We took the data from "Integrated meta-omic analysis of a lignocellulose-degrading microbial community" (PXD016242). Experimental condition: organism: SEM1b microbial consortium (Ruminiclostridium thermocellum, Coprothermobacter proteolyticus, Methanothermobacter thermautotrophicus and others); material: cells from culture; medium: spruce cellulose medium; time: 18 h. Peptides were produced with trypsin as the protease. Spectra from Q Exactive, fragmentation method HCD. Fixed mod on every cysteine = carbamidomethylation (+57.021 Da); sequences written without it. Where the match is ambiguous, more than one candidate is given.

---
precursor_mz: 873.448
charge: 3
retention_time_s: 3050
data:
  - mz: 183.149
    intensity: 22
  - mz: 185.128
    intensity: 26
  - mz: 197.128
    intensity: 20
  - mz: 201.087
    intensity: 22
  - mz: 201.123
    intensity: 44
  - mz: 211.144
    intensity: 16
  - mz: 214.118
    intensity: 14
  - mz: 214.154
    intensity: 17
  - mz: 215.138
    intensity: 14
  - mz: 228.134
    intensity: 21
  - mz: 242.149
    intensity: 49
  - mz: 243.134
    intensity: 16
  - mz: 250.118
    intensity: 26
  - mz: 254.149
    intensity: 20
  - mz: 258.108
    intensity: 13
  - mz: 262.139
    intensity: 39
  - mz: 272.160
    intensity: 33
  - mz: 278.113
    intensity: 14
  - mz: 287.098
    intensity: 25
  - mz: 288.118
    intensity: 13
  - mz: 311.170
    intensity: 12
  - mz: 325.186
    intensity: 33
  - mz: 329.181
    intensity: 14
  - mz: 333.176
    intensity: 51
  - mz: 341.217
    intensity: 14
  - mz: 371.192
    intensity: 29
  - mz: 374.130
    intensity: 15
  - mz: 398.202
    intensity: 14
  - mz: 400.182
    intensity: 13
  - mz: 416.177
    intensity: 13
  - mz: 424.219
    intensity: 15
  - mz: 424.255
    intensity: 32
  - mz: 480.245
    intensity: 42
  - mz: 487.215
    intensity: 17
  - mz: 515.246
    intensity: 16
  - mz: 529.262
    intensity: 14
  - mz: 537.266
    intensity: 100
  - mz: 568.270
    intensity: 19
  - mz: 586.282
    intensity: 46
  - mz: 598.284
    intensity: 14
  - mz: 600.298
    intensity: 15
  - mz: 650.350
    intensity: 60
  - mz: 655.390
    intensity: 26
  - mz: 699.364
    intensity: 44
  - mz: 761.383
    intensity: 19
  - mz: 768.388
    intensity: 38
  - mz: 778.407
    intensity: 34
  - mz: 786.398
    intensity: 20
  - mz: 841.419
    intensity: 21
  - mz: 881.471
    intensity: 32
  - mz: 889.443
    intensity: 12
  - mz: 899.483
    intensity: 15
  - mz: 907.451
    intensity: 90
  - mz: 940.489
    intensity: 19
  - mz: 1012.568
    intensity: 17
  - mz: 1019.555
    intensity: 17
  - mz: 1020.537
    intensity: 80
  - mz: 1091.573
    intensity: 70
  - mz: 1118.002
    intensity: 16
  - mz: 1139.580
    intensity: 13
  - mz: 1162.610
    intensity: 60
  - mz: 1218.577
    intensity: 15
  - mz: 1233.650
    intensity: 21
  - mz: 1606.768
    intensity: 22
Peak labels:
185.128: internal-AI
201.087: internal-AE
201.123: internal-IS
214.118: internal-AAA
214.154: a3+
215.138: internal-IE-CO
228.134: internal-IGG
242.149: b3+
243.134: internal-IE
254.149: internal-AIS-H2O
258.108: internal-EQ
262.139: y2+
272.160: internal-AIS
287.098: internal-GGGD
288.118: internal-AES
329.181: internal-SGAI
333.176: y3+
341.217: internal-IIGG
371.192: b4+
480.245: y4+
515.246: b6+
537.266: y5+
568.270: b7-H2O+
586.282: b7+
650.350: y6+
699.364: b8+
761.383: y7-NH3+
768.388: b9-H2O+
778.407: y7+
786.398: b9+
881.471: b10-H2O+
889.443: y8-H2O+
899.483: b10+
907.451: y8+
1012.568: b11+
1020.537: y9+
1091.573: y10+
1162.610: y11+
1233.650: y12+
1606.768: y17+
Potential peptides:
1. AVAESGAISIIGGGDSAAAIEQLGFADK, probability 0.99
Intensity explained: 75%
Observed mass: 2617.322 Da